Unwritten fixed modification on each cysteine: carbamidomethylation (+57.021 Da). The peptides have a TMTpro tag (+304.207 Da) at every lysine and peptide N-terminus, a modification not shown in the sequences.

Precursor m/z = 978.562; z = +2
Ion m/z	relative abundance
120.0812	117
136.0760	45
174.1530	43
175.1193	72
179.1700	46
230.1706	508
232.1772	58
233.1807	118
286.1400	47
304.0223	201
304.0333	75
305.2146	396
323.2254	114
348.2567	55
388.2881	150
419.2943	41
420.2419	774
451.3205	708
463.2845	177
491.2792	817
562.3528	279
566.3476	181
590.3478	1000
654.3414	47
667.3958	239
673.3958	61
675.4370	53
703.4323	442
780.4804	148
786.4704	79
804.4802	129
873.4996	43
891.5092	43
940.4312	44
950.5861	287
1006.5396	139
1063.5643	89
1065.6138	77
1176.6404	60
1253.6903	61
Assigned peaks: 451.32 is y1 +K; 566.35 is y2 +D; 667.40 is y3 +T; 780.48 is y4 +L; 950.59 is y6 +GL; 1065.61 is y7 +N[Deamidated]; 1253.69 is y9 +TS; 420.24 is b1 +D; 491.28 is b2 +A; 590.35 is b3 +V; 703.43 is b4 +I; 804.48 is b5 +T; 891.51 is b6 +S; 1006.54 is b7 +N[Deamidated]; 1063.56 is b8 +G; 1176.64 is b9 +L; 786.47 is b5-H2O; 873.50 is b6-H2O; 463.28 is a2; 562.35 is a3; 675.44 is a4; 286.14 is N[Deamidated]GL internal; 305.21 is intact tag
Top hit: DAVITSN[Deamidated]GLLTDK
Conf.: confident
Chemical formula: C73[13C]14H148N16[15N]4O29 | Share of listed intensity explained: 78% | Bond coverage: 12 of 12 | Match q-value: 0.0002 | Source protein: Alpha-aminoadipic semialdehyde synthase, mitochondrial (Aass, A2VCW9) | Observed mass: 1955.109 Da | Order not fixed by the main ion series: none

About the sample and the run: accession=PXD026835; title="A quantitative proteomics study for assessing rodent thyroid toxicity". The sample analysed here came from Rattus norvegicus. The sample: strain: Wistar (RjHan:WI), male; material: liver; fraction: 1. Protein cleavage by trypsin. Instrument and fragmentation method: Q Exactive HF, HCD.